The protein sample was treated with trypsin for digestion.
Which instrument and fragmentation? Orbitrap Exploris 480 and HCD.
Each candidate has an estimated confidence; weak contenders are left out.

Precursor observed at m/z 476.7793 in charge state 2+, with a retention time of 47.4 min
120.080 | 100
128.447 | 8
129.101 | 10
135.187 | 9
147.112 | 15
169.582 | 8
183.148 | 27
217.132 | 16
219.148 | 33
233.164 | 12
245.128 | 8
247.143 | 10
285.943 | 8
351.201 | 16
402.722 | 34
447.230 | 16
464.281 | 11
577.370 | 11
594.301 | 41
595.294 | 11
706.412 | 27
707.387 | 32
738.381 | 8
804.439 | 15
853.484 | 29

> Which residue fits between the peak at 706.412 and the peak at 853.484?
Spacing 147.072 -> phenylalanine (F), residue mass 147.068.

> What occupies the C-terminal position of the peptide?
Lysine, written K.

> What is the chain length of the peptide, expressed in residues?
A total of 8 residues.

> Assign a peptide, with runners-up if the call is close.
VFELLGFK
Confidence in the match: 99%

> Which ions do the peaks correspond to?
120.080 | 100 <imm F>
128.447 | 8 <unknown>
129.101 | 10 <y1-18>
135.187 | 9 <unknown>
147.112 | 15 <y1>
169.582 | 8 <unknown>
183.148 | 27 <unknown>
217.132 | 16 <unknown>
219.148 | 33 <a2>
233.164 | 12 <unknown>
245.128 | 8 <unknown>
247.143 | 10 <b2>
285.943 | 8 <unknown>
351.201 | 16 <y3>
402.722 | 34 <unknown>
447.230 | 16 <unknown>
464.281 | 11 <y4>
577.370 | 11 <y5>
594.301 | 41 <unknown>
595.294 | 11 <unknown>
706.412 | 27 <y6>
707.387 | 32 <unknown>
738.381 | 8 <unknown>
804.439 | 15 <unknown>
853.484 | 29 <y7>